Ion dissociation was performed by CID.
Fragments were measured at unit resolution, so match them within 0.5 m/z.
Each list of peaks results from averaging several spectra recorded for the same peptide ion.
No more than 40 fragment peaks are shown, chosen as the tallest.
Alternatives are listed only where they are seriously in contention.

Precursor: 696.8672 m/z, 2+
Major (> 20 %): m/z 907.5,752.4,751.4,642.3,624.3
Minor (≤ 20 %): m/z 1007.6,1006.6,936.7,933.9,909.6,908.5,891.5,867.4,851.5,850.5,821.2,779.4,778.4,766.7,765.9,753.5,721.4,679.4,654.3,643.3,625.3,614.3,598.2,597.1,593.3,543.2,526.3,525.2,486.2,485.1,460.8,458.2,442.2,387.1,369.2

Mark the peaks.
y6	654.3
y7	751.4
y8	850.5
y9	907.5
y10	1006.6
y11^2	597.1
b3	387.1
b4	486.2
b5	543.2
b6	642.3
b9	867.4
b3-H2O	369.2
b6-H2O	624.3
b7-H2O	721.4
b8-H2O	778.4
b6-H2O isotope	625.3
b6 isotope	643.3
y7 isotope	752.4
b8-H2O isotope	779.4
y8 isotope	851.5
y9 isotope	908.5
y10 isotope	1007.6

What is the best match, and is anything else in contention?
VTWVGVPGATSYR
Reliability: 99%

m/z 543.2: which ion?
You are looking at b5 at m/z 543.2, which corresponds to the first 5 residues (VTWVG), charge 1+.